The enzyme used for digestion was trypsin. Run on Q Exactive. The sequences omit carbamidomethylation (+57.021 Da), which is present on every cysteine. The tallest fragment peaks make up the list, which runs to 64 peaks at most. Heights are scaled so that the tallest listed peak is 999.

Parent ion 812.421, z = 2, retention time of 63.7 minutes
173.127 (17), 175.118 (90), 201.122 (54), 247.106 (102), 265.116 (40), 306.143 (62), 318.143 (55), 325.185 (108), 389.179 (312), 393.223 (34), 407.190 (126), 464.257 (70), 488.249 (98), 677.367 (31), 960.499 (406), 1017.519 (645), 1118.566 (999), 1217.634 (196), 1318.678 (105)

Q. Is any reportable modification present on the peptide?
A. No, none to report.

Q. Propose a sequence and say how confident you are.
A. AAYTVTGPWNVAAFR - 0.99

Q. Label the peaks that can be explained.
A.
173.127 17 TV-CO internal
175.118 90 y1
201.122 54 TV internal
247.106 102 YT-H2O internal
265.116 40 YT internal
306.143 62 b3
318.143 55 none
325.185 108 none
389.179 312 b4-H2O
393.223 34 y3
407.190 126 b4
464.257 70 y4
488.249 98 b5-H2O
677.367 31 y6
960.499 406 y8
1017.519 645 y9
1118.566 999 y10
1217.634 196 y11
1318.678 105 y12

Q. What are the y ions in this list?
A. y1, y3, y4, y6, y8, y9, y10, y11 and y12.

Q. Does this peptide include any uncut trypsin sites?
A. There are none.